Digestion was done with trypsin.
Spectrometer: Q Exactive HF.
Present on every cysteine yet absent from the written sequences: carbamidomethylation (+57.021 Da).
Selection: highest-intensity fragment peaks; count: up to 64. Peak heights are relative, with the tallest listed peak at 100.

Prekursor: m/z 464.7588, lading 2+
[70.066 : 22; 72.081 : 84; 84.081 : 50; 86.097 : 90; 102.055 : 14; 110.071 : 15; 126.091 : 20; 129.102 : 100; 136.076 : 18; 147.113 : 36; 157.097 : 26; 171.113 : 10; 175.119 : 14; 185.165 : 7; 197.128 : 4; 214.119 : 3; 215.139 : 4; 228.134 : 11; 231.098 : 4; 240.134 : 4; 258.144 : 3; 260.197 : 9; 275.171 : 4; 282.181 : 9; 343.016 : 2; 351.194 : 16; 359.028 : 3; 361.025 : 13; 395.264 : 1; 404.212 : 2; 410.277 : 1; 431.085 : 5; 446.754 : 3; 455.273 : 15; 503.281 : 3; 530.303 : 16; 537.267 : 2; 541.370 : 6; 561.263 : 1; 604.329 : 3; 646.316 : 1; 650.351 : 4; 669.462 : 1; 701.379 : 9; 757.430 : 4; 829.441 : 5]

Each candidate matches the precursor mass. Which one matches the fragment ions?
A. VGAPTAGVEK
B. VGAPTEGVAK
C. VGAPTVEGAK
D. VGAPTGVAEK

(C)
Count the b and y ions that match: 8 for A, 8 for B, 10 for C and 8 for D.

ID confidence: 99%
Peak identities: y1 = 147.11 | y3 = 275.17 | y4 = 404.21 | y5 = 503.28 | y6 = 604.33 | y7 = 701.38 | y7^2 = 351.19 | y9 = 829.44 | b2 = 157.10 | b3 = 228.13 | y3-NH3 = 258.14 | a2 = 129.10 | immonium P = 70.07 | immonium V = 72.08 | immonium K-NH3 = 84.08 | immonium E = 102.06